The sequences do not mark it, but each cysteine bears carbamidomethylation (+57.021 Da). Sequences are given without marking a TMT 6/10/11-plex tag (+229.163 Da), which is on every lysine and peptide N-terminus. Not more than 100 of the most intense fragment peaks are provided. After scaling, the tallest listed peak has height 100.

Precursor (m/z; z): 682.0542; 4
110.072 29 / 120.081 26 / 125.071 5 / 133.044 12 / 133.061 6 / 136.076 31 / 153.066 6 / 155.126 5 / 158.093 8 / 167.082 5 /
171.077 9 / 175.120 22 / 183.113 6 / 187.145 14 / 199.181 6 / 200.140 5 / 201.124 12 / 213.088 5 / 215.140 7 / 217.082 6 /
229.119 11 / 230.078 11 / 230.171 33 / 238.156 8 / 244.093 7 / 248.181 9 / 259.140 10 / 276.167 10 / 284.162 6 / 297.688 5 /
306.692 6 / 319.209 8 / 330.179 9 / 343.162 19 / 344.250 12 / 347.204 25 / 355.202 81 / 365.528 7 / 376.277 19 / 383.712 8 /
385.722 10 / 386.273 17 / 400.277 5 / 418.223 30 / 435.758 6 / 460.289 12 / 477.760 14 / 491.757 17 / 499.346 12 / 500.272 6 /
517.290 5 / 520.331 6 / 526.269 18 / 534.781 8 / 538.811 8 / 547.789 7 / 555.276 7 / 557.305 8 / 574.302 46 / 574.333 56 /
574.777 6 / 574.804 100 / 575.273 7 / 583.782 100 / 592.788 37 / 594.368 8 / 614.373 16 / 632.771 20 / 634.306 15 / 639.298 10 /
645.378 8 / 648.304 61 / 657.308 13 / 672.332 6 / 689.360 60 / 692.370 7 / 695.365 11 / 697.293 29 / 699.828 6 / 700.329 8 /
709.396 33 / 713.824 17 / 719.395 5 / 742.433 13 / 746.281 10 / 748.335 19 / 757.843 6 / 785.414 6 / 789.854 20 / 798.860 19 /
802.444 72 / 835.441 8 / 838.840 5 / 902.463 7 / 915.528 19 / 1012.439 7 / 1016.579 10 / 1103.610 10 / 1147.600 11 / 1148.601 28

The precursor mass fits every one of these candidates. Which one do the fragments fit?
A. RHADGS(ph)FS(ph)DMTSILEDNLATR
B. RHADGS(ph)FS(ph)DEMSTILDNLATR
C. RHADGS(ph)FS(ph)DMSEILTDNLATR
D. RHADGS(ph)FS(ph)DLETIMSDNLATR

RHADGS(ph)FS(ph)DEMSTILDNLATR, option B.

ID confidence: 98%
Labelled peaks:
- H immonium, 110.072
- F immonium, 120.081
- y1-NH3, 158.093
- y1, 175.120
- int(TI-CO), 187.145
- int(LD-CO), 201.124
- int(TI), 215.140
- int(LD), 229.119
- int(DN), 230.078
- cleaved tag, 230.171
- int(ADG), 244.093
- y2-NH3, 259.140
- y2, 276.167
- b3++, 297.688
- y3-NH3, 330.179
- int(LDN), 343.162
- y3, 347.204
- b4++, 355.202
- b5++, 383.712
- b1, 386.273
- b6-H3PO4++, 418.223
- y4, 460.289
- b7-H3PO4++, 491.757
- y5-NH3, 557.305
- y5, 574.333
- b3, 594.368
- b9-H3PO4++, 632.771
- y6-NH3, 672.332
- y6, 689.360
- b4-NH3, 692.370
- b10-H3PO4++, 697.293
- b4, 709.396
- b10++, 746.281
- y7-NH3, 785.414
- y7, 802.444
- b6-H3PO4, 835.441
- y8, 915.528
- y9, 1016.579
- y10, 1103.610